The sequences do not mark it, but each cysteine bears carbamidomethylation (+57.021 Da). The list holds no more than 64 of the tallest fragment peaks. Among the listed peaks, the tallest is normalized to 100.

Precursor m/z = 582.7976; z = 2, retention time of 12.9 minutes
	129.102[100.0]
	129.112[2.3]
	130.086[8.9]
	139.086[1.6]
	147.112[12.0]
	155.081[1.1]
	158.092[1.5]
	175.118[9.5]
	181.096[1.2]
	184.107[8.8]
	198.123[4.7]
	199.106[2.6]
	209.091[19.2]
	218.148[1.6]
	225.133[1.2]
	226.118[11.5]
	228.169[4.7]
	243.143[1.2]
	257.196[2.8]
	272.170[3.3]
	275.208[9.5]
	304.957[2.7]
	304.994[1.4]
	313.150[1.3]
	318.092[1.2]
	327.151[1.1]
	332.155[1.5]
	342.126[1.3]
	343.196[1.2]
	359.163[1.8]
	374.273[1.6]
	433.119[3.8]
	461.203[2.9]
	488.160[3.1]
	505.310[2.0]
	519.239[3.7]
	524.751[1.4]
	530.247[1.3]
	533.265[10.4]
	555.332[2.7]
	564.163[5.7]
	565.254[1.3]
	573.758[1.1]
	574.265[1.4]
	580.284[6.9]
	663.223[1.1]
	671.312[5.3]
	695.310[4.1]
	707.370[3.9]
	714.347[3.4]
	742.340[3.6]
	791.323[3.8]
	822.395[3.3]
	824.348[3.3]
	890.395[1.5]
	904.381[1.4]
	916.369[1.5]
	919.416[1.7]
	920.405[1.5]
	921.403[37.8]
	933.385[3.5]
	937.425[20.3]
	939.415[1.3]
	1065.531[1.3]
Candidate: VKDDSDMVKK
Probability correct: 99%
Modified residues: none; Molecular formula: C48H85N13O18S; Precursor mass error: -4.3 ppm; From protein: Serine/threonine-protein kinase ATR (Atr, Q9JKK8); Organism: Mus musculus; Precursor neutral mass: 1163.581 Da; Order not fixed by the main ion series: S5-D6
Marked peaks: y1-H2O = 129.102; y1-NH3 = 130.086; y1 = 147.112; b2 = 228.169; y2-H2O = 257.196; y2 = 275.208; internal DDS = 318.092; b3 = 343.196; y3 = 374.273; internal DDSD = 433.119; y4 = 505.310; y9-NH3²⁺ = 524.751; y9²⁺ = 533.265; y6 = 707.370; b7 = 791.323; y7 = 822.395; b8 = 890.395; y8-H2O = 919.416; y8-NH3 = 920.405; y8 = 937.425; y9 = 1065.531

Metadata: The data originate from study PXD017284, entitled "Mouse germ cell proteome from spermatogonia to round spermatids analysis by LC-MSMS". Organism(s): Mus musculus. Sample details: material: male germ cells; time: round spermatids; fraction: fraction 1. The digest was prepared with trypsin. Setup: Q Exactive HF, HCD.